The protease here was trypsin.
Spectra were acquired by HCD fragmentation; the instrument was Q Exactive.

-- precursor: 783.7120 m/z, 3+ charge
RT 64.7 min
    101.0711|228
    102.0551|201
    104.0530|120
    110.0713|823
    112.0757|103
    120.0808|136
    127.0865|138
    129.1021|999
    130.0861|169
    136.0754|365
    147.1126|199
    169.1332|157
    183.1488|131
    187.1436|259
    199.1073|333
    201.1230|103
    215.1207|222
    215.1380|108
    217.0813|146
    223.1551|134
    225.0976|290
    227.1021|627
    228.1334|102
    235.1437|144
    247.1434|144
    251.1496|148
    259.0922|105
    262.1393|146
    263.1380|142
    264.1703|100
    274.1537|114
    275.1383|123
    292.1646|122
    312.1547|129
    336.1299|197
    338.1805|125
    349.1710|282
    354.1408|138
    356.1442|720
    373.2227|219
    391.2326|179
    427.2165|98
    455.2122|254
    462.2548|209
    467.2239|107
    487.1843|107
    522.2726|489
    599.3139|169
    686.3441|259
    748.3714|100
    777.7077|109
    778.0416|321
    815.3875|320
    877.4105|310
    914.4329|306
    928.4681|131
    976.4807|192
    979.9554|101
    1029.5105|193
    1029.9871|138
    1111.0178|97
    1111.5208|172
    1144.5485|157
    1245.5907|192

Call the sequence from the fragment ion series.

The precursor at m/z 783.7120 with charge 3+ has a neutral mass of 2348.114 Da.

y series, reading in from the C-terminus, initial value water plus a proton (19.018):
y1 147.1126: +128.0948 = K
y2 262.1393: +115.0267 = D
y3 349.1710: +87.0317 = S
y4 462.2548: +113.0838 = L/I
y5 599.3139: +137.0591 = H
y6 686.3441: +87.0302 = S
y7 815.3875: +129.0434 = E
y8 928.4681: +113.0806 = L/I
y9 1029.5105: +101.0424 = T
y10 1144.5485: +115.0380 = D
y11 1245.5907: +101.0422 = T
Between the last y ion and the whole peptide (MH+): 1103.53 = residues left unassigned

b ladder (N-terminus first), start = proton (1.007):
b2 292.1646: +291.1573 = a gap that fits K + Y (order open)
b3 391.2326: +99.0680 = V
b4 522.2726: +131.0400 = M
b6 748.3714: +226.0988 = a gap that fits E + P (order open)
b7 877.4105: +129.0391 = E
b8 976.4807: +99.0702 = V

Given the precursor mass, the b ion at 976.4807 and the y ion at 1245.5907 break bonds that are 128.06 apart: Q

These steps get as far as <291.1573>VM<226.0988>EVQTDTLESHLSDK, leaving the gaps open. L is written for L/I.

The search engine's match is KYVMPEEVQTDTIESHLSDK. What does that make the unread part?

The gap of 291.1573 is KY, calculated 291.158.
The gap of 226.0988 is PE, calculated 226.095.
Whole peptide: calculated 2348.121 Da, measured 2348.114.

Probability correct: 0.99
Peak labels:
* 101.0711 = imm(Q)
* 102.0551 = imm(E)
* 104.0530 = imm(M)
* 110.0713 = imm(H)
* 129.1021 = y1-18
* 130.0861 = y1-17
* 136.0754 = imm(Y)
* 147.1126 = y1
* 187.1436 = internal TI-28
* 199.1073 = internal PE-28
* 201.1230 = internal LS
* 215.1380 = internal TI
* 217.0813 = internal TD
* 223.1551 = internal HL-28
* 225.0976 = internal SH
* 227.1021 = internal PE
* 228.1334 = internal VQ
* 235.1437 = internal YV-28
* 251.1496 = internal HL
* 259.0922 = internal EE
* 262.1393 = y2
* 263.1380 = internal YV
* 264.1703 = a2
* 274.1537 = b2-18
* 275.1383 = b2-17
* 292.1646 = b2
* 336.1299 = internal ESH-18
* 338.1805 = internal SHL
* 349.1710 = y3
* 354.1408 = internal ESH
* 356.1442 = internal PEE
* 373.2227 = b3-18
* 391.2326 = b3
* 455.2122 = internal PEEV
* 462.2548 = y4
* 467.2239 = internal IESH
* 487.1843 = internal MPEE
* 522.2726 = b4
* 599.3139 = y5
* 686.3441 = y6
* 748.3714 = b6
* 777.7077 = parent-18(3+)
* 778.0416 = parent-17(3+)
* 815.3875 = y7
* 877.4105 = b7
* 914.4329 = y16(2+)
* 928.4681 = y8
* 976.4807 = b8
* 979.9554 = y17(2+)
* 1029.5105 = y9
* 1111.0178 = y19(2+)
* 1111.5208 = y19(2+)+i
* 1144.5485 = y10
* 1245.5907 = y11